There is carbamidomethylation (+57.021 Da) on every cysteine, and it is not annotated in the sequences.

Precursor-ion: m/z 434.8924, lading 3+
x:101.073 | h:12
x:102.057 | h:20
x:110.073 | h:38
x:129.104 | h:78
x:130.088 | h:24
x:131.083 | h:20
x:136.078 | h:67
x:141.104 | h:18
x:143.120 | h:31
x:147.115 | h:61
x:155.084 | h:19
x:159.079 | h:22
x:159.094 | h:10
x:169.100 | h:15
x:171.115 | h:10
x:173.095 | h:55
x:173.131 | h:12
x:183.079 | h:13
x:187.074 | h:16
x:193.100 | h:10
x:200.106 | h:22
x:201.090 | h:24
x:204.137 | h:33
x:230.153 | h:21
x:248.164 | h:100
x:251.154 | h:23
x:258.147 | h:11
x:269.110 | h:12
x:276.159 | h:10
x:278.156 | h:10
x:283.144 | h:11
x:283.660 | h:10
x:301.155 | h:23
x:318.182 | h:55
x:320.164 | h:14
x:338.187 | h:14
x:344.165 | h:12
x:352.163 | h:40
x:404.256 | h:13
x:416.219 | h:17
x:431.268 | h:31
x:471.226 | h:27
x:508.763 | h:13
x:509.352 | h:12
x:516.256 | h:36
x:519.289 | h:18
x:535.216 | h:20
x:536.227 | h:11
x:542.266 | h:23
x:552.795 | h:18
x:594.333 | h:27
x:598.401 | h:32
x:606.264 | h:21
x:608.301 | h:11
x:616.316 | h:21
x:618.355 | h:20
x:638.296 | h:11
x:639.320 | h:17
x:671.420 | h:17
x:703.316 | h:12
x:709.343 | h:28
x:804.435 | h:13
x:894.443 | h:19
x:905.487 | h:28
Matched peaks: 129.104 (y1-H2O), 136.078 (imm(Y)), 147.115 (y1), 318.182 (y3), 110.073 (imm(H)), 516.256 (y9²⁺), 204.137 (y2), 431.268 (y4), 709.343 (b7), 594.333 (y5), 130.088 (y1-NH3), 301.155 (y3-NH3), 159.079 (b2), 616.316 (y11²⁺), 131.083 (a2), 894.443 (y8), 338.187 (int. SLH)
Peptide: ASLHNADYINGK
Est. probability: 99%
Share of listed intensity explained: 39% | Bonds covered: 9 of 11 | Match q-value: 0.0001 | Observed mass: 1301.655 Da

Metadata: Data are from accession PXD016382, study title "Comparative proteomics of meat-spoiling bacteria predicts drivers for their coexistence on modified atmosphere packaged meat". Sample conditions: material: bacterial cells; medium: meat simulation medium; time: exponential growth phase. Peptides were produced with trypsin as the protease. Mass spectrometer Q Exactive HF-X, fragmentation HCD.